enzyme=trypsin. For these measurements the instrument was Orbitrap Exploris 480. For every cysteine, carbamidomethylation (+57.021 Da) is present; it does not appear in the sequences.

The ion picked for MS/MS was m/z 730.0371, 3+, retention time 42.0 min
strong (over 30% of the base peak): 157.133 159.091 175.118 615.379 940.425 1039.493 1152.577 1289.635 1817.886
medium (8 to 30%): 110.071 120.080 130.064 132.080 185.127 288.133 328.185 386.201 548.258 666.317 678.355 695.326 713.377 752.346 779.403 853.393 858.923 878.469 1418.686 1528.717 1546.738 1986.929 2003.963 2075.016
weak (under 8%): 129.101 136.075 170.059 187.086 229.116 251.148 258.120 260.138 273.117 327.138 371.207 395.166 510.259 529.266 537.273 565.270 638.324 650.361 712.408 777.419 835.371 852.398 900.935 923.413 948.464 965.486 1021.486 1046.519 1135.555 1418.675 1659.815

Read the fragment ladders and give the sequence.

For the precursor at m/z 730.0371 in charge state 3+, the neutral mass is 2187.089 Da.

Series: y; read from: C-terminus; start: water plus a proton (19.018):
y1 175.118: +156.100 = R
y ion 548.258: +373.140 = a gap, not read here
y ion 695.326: +147.068 = F
y ion 752.346: +57.020 = G
y ion 853.393: +101.047 = T
y ion 940.425: +87.032 = S
y ion 1039.493: +99.068 = V
y ion 1152.577: +113.084 = L/I
y ion 1289.635: +137.058 = H
y ion 1418.686: +129.051 = E
y ion 1546.738: +128.052 = Q
y ion 1659.815: +113.077 = L/I
y ion 1817.886: +158.071 = a gap (could be A + S, or G + T, in either order)
y ion 2003.963: +186.077 = W
y ion 2075.016: +71.053 = A
Beyond the last y ion, up to the whole peptide (MH+): 113.08 = L/I

In the b series, reading runs from the N-terminus and begins at a proton (1.007):
b2 185.127: +184.120 = a gap (could be A + L/I, in either order)
b3 371.207: +186.080 = W

Reading, N- to C-terminus: LAW<158.071>LQEHLVSTGF<373.140>R (unresolved stretches are given as masses). I and L are not distinguished.

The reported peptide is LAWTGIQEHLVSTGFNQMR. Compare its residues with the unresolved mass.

TG accounts for the 158.071 gap (calc. 158.069).
NQM accounts for the 373.140 gap (calc. 373.142).
Its calculated mass is 2187.090 Da, and the precursor gives 2187.089.

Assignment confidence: firm, 99%
Fragment assignments:
y8+: 940.43
imm W: 159.09
y9+: 1039.49
y10+: 1152.58
y11+: 1289.64
y1+: 175.12
y16+: 1817.89
a2+: 157.13
y7+: 853.39
y6+: 752.35
y17+: 2003.96
y13+: 1546.74
y12+: 1418.69
y15++: 858.92
b2+: 185.13
y13-H2O+: 1528.72
y18+: 2075.02
imm H: 110.07
imm F: 120.08
y17-NH3+: 1986.93
y4+: 548.26
y5+: 695.33
int WT: 288.13
y14+: 1659.82
y16-NH3++: 900.94
int HL: 251.15
int AW: 258.12
y9-H2O+: 1021.49
int WT-CO: 260.14
b3+: 371.21
y10-NH3+: 1135.56
int QEH: 395.17